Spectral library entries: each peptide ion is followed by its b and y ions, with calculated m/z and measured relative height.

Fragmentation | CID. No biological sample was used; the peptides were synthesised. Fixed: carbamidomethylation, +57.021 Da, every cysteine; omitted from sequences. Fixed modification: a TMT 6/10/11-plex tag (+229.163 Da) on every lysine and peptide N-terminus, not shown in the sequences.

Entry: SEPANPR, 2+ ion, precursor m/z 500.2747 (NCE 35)
175.12 11 y1
229.13 2 y4 2+
272.17 19 y2
317.20 9 b1
342.18 1 y6 2+
386.21 13 y3
446.24 87 b2
457.25 11 y4
543.30 3 b3
554.30 100 y5
614.33 22 b4
683.35 14 y6
728.38 84 b5
825.43 11 b6

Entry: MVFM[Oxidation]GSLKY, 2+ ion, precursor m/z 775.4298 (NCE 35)
361.21 20 b1
460.28 23 b2
472.26 2 y6 2+
539.34 18 y2
545.79 5 y7 2+
595.33 1 y8 2+
607.35 17 b3
652.42 57 y3
684.89 100 b8 2+
739.46 9 y4
754.38 13 b4
796.48 33 y5
811.40 3 b5
898.44 4 b6
943.51 7 y6
1011.52 8 b7
1090.58 16 y7
1189.65 12 y8

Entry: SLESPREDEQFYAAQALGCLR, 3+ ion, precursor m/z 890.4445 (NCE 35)
288.20 1 y2
317.20 9 b1
430.29 7 b2
444.74 1 y8 2+
448.23 2 y3
450.26 6 b6 2+
505.26 10 y4
514.78 8 b7 2+
559.33 33 b3
561.79 2 y10 2+
572.30 100 b8 2+
618.34 15 y5
636.82 31 b9 2+
646.36 17 b4
689.38 19 y6
700.85 12 b10 2+
743.41 1 b5
774.38 24 b11 2+
817.43 13 y7
821.39 2 y14 2+
855.91 43 b12 2+
891.43 4 b13 2+
926.95 25 b14 2+
959.51 29 y9
963.96 3 y16 2+
990.98 16 b15 2+
1012.49 19 y17 2+
1026.50 28 b16 2+
1028.56 1 b7
1056.00 69 y18 2+
1083.04 19 b17 2+
1111.55 13 b18 2+
1120.52 11 y19 2+
1122.57 19 y10
1143.58 3 b8
1177.07 19 y20 2+
1191.57 12 b19 2+
1248.11 18 b20 2+
1269.64 11 y11
1272.63 3 b9
1397.70 15 y12
1400.69 1 b10
1526.74 36 y13
1547.75 1 b11
1641.77 4 y14
1710.82 1 b12
1770.81 2 y15
1781.85 1 b13
1852.89 1 b14

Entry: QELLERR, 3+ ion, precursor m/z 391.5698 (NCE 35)
166.11 49 y2 2+
175.12 22 y1
230.63 6 y3 2+
287.18 7 y4 2+
331.22 7 y2
343.72 100 y5 2+
358.23 13 b1
408.24 3 y6 2+
460.26 10 y3
487.27 72 b2
499.80 31 b6 2+
573.35 5 y4
600.36 21 b3
713.44 5 b4
842.48 17 b5

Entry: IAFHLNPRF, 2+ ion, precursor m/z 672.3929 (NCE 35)
322.19 2 y2
343.25 26 b1
349.71 12 b4 2+
392.22 3 y6 2+
406.26 3 b5 2+
414.29 25 b2
419.24 16 y3
463.28 14 b6 2+
465.75 3 y7 2+
501.27 3 y8 2+
511.80 4 b7 2+
533.28 26 y4
561.36 33 b3
589.85 100 b8 2+
646.37 19 y5
698.42 25 b4
783.43 32 y6
811.50 21 b5
925.55 49 b6
930.49 32 y7
1001.53 58 y8
1022.60 2 b7

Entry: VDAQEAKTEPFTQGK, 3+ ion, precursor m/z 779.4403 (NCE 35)
329.24 5 b1
376.28 6 y1
433.30 9 y2
444.27 25 b2
453.77 2 y6 2+
515.30 6 b3
561.36 7 y3
600.85 18 b7 2+
643.36 8 b4
651.38 16 b8 2+
662.40 12 y4
715.90 100 b9 2+
747.44 47 y9 2+
764.42 26 b10 2+
772.40 10 b5
782.96 3 y10 2+
809.47 3 y5
837.96 8 b11 2+
843.44 5 b6
847.48 6 y11 2+
888.48 7 b12 2+
906.52 64 y6
911.51 3 y12 2+
947.03 33 y13 2+
952.51 9 b13 2+
981.02 5 b14 2+
1004.54 14 y14 2+
1035.57 7 y7
1136.61 9 y8
1200.70 2 b7
1301.75 2 b8
1430.79 5 b9